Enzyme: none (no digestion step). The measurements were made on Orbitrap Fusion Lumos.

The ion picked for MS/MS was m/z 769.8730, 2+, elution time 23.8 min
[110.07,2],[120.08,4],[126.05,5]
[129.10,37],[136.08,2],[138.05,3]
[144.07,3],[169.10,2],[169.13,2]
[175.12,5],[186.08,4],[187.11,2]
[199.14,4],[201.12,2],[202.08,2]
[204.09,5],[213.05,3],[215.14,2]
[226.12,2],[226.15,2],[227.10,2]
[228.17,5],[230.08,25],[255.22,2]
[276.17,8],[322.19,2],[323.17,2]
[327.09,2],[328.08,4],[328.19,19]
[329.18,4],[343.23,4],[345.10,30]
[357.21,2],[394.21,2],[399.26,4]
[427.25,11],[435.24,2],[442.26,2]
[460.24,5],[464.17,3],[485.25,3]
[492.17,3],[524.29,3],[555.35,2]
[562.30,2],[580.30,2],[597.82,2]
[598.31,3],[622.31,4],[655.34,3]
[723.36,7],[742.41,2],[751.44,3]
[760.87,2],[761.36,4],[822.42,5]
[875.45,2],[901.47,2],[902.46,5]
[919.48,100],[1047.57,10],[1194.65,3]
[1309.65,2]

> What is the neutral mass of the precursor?
The neutral mass is 1537.731 Da, from (m/z − 1.00728) × 2.

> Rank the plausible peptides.
NDDFKPVTHYFR (99%)

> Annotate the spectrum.
y1 = 175.12 | y2 = 322.19 | y3 = 485.25 | y4 = 622.31 | y5 = 723.36 | y6 = 822.42 | y7 = 919.48 | y7++ = 460.24 | y8 = 1047.57 | y8++ = 524.29 | y9 = 1194.65 | y9++ = 597.82 | y10++ = 655.34 | b2 = 230.08 | b3 = 345.10 | b4 = 492.17 | y7-H2O = 901.47 | y7-NH3 = 902.46 | b2-NH3 = 213.05 | b3-H2O = 327.09 | b3-NH3 = 328.08 | a2 = 202.08 | a4 = 464.17 | prec-H2O++ = 760.87 | prec-NH3++ = 761.36 | VT internal = 201.12 | KP internal = 226.15 | FK internal = 276.17 | PVTH internal = 435.24 | imm(H) = 110.07 | imm(F) = 120.08 | imm(Y) = 136.08

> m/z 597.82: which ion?
m/z 597.82 corresponds to y9++, i.e. the last 9 residues (FKPVTHYFR), charge 2+.

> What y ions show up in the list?
y1, y2, y3, y4, y5, y6, y7, y8, y9 and y10.

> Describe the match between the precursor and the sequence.
Theoretical m/z = 769.8730, thus error = 0.0 ppm.